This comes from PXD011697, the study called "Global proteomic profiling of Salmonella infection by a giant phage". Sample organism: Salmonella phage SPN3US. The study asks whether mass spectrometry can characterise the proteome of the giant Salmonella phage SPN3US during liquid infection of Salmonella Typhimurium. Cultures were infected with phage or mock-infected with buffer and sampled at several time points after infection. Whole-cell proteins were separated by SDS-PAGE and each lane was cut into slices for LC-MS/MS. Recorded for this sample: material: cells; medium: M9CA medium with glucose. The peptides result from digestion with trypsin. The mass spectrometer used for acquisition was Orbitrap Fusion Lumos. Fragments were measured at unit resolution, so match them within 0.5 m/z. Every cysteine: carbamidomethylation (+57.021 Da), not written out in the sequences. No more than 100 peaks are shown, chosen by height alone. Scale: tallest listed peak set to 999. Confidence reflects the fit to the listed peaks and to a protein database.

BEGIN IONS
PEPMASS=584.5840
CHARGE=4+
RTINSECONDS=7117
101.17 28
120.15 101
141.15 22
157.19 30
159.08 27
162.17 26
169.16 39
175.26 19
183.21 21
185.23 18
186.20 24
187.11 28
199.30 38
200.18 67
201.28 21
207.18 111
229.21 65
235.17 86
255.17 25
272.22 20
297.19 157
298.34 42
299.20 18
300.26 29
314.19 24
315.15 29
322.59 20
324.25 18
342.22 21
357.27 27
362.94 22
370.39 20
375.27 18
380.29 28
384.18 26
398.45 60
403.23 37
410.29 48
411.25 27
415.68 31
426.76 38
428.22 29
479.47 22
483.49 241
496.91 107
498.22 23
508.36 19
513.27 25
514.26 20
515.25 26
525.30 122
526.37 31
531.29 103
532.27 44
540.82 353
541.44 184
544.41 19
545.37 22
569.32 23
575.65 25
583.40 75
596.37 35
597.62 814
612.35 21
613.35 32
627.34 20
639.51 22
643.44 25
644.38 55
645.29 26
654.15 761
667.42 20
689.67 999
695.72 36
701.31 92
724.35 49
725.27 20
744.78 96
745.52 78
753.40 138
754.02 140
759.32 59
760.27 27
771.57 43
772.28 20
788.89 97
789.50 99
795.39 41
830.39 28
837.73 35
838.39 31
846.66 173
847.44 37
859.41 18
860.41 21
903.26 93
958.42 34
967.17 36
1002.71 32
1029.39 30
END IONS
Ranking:
1. FSPAQLDAQALIDLLRPLTPR [99%]
Chemical formula: C106H175N29O30
Explained intensity: 61%
Cleavages seen: 12 of 20
Precursor neutral mass: 2334.307 Da
Stretches of unproven order: F1-S2, P3-A4, L14-T19, P20-R21
Fragment assignments: 120.15 is immonium F, 207.18 is a(2), 235.17 is b(2), 272.22 is y(2), 403.23 is b(4), 483.49 is y(8)++, 531.29 is b(5), 532.27 is b(5) iso1, 540.82 is y(9)++, 597.62 is y(10)++, 644.38 is b(6), 645.29 is b(6) iso1, 654.15 is y(11)++, 689.67 is y(12)++, 701.31 is y(19)+++, 744.78 is y(13)-H2O++, 753.40 is y(13)++, 759.32 is b(7), 760.27 is b(7) iso1, 788.89 is y(14)++, 830.39 is b(8), 846.66 is y(15)++, 903.26 is y(16)++, 1029.39 is b(10)